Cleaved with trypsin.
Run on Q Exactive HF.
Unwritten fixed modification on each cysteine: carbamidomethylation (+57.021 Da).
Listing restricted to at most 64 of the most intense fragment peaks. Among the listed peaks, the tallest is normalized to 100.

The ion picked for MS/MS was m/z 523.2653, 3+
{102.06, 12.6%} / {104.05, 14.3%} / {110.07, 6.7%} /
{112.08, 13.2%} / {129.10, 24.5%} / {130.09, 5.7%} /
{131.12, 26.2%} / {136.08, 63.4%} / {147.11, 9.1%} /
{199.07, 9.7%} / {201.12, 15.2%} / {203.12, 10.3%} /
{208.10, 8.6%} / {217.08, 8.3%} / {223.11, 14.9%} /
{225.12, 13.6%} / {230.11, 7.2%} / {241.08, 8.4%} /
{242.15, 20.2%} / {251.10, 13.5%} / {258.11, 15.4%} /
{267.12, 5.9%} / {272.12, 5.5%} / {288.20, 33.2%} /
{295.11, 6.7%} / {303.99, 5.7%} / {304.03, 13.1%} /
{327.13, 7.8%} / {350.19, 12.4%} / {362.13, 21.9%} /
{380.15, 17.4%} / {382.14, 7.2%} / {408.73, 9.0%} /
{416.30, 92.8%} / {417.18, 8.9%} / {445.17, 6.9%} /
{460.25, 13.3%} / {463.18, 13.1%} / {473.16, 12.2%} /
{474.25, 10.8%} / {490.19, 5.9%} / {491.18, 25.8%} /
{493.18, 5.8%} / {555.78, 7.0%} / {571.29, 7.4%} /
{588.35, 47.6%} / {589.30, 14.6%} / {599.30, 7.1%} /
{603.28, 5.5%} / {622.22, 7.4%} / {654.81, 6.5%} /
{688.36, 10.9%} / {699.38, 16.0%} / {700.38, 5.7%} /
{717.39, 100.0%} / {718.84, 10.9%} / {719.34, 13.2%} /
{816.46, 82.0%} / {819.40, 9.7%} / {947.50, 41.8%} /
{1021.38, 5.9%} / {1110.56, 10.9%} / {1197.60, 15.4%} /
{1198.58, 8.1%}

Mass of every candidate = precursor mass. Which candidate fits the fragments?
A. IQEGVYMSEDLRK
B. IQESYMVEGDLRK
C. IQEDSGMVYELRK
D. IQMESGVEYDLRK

B.

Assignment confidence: 99%
Fragment assignments: 717.39 y6, 416.30 y3, 816.46 y7, 136.08 immonium Y, 588.35 y5, 947.50 y8, 129.10 y1-H2O, 362.13 int(ESY-H2O), 242.15 b2, 380.15 int(ESY), 699.38 y6-H2O, 1197.60 y10, 258.11 int(QE), 223.11 int(SY-CO), 104.05 immonium M, 225.12 b2-NH3, 251.10 int(SY), 719.34 y12-NH3 2+, 102.06 immonium E, 350.19 y6-H2O 2+, 718.84 y12-H2O 2+, 1110.56 y9, 474.25 y8 2+, 199.07 int(ES-H2O), 147.11 y1, 408.73 y7 2+, 417.18 int(MVEG), 217.08 int(ES), 230.11 int(QE-CO), 382.14 int(SYM), 599.30 y10 2+, 555.78 y9 2+, 295.11 int(YM), 267.12 int(YM-CO), 130.09 y1-NH3, 603.28 b5-H2O